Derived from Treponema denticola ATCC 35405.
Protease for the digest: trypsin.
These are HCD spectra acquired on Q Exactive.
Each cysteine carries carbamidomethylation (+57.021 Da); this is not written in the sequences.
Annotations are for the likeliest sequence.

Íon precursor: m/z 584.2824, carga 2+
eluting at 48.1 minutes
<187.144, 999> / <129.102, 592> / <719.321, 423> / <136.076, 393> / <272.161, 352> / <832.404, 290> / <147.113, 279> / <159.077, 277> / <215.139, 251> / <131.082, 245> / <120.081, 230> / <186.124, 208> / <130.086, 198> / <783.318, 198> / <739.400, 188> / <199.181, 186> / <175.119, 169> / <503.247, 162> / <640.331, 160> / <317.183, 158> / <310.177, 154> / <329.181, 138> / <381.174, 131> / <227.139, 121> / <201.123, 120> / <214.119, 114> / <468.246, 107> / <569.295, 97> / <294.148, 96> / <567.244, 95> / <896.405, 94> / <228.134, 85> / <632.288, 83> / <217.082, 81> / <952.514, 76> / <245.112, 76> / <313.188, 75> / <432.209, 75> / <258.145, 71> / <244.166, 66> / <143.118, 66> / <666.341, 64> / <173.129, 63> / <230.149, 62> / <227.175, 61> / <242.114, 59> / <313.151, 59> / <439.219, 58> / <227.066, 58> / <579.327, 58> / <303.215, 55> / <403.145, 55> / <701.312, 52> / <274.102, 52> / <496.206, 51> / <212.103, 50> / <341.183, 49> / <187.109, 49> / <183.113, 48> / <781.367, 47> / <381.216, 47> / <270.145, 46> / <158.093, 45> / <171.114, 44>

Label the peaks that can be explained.
y1-H2O = 129.102 | y7-CH4SO = 719.321 | b3 = 272.161 | y8-CH4SO = 832.404 | y1 = 147.113 | b2 = 159.077 | a2 = 131.082 | y1-NH3 = 130.086 | y7 = 783.318 | y5-CH4SO = 503.247 | y3-CH4SO = 317.183 | y2 = 294.148 | y5 = 567.244 | y8 = 896.405 | y6-CH4SO = 632.288 | y4-CH4SO = 432.209 | a3 = 244.166 | y2-CH4SO = 230.149 | internal SEAD = 403.145 | internal ADS = 274.102 | y4 = 496.206

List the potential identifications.
#1 SAILSEADSM(+15.99)K 0.99

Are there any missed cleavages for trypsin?
Zero.

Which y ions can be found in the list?
y1, y2, y4, y5, y7 and y8.

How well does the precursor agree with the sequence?
Referenced to the computed m/z of 584.2817, the error is +1.1 ppm.

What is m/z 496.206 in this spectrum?
m/z 496.206 = y4; the last 4 residues (DSMK), charge 1+.